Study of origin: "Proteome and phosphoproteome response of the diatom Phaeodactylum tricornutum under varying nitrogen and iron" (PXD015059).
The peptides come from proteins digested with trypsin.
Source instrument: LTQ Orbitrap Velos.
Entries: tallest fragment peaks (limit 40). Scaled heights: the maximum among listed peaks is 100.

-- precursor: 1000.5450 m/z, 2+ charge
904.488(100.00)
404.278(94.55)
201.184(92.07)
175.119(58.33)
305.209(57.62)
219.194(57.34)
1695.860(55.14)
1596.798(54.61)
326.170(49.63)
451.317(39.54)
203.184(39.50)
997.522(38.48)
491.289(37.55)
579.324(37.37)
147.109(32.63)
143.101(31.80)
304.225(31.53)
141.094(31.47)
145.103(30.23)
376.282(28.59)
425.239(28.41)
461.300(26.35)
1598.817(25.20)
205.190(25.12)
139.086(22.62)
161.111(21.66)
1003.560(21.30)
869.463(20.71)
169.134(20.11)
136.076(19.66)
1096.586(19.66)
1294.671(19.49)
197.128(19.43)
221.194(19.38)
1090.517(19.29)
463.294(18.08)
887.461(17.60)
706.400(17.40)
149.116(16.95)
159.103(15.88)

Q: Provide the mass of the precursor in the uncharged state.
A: In daltons, 1999.075, from (m/z − 1.00728) × 2.

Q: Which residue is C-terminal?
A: The residue is arginine (R).

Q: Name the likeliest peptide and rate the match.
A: [+304.2054]-VGGSTYQVPVEVTGFR [very high, 99%]

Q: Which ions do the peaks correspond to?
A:
136.076: Imm-Y
169.134: int(VP-CO)
175.119: y1
197.128: int(VP)
305.209: cleaved tag
326.170: int(PVE)
376.282: a1
404.278: b1
425.239: int(VPVE)
461.300: b2
579.324: y5
706.400: b5
869.463: b6
887.461: y8-NH3
904.488: y8
997.522: b7
1003.560: y9
1096.586: b8
1294.671: y11
1596.798: y15

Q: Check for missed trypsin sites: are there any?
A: No missed cleavages.